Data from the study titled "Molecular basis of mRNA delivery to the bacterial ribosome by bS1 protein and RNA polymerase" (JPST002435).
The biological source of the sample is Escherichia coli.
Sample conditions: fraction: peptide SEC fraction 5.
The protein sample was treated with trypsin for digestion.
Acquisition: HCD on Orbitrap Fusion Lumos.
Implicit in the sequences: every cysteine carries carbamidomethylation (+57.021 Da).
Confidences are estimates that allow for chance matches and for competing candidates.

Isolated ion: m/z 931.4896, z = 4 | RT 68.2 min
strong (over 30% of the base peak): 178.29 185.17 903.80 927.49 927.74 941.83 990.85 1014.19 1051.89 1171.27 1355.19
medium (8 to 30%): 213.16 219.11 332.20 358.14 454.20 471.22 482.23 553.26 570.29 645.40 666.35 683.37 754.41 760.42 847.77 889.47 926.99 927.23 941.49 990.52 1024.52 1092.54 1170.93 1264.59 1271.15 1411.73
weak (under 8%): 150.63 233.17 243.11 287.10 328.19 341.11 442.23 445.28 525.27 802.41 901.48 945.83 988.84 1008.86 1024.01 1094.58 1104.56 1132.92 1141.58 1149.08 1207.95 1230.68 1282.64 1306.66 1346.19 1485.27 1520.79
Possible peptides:
1. LVDNGAIAFIPAPFLHAVRDELVCSQEN[Deamidated]GTVQIK - high, 98%
Modified residues: deamidation on N28; Calculated monoisotopic mass: 3721.9138 Da; Precursor error: +4.2 ppm; Bond coverage: 18 of 33; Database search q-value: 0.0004; Protein: Exoribonuclease 2 (rnb, Q8X7D6); Residues the ladder does not order: L1-V2, G5-A6, P13-F14, A17-V23, S25-Q26, G29-K34
Annotation:
  185.17 a2+
  213.16 b2+
  219.11 int AF
  243.11 int NGA
  287.10 int DNG
  328.19 b3+
  332.20 int IAF
  358.14 int DNGA
  442.23 b4+
  445.28 int IAFI
  482.23 b5-NH3+
  553.26 b6-NH3+
  570.29 b6+
  645.40 y6+
  666.35 b7-NH3+
  683.37 b7+
  754.41 b8+
  760.42 y7+
  847.77 y22+++
  889.47 y8+
  901.48 b9+
  903.80 y24+++
  926.99 precursor-H2O++++
  927.23 precursor-NH3++++
  927.49 precursor-NH3++++ 13C
  927.74 precursor-NH3++++ 13C2
  941.49 y25+++
  941.83 y25+++ 13C
  990.52 y26+++
  990.85 y26+++ 13C
  1014.19 y27+++
  1024.01 y18++
  1024.52 y18++ 13C
  1051.89 y28+++
  1092.54 y19++
  1094.58 y30+++
  1104.56 y10+
  1149.08 y20++
  1170.93 y32+++
  1171.27 y32+++ 13C
  1264.59 y11+
  1271.15 y22++
  1306.66 y23++
  1346.19 y24-H2O++
  1355.19 y24++
  1411.73 y25++
  1485.27 y26++
  1520.79 y27++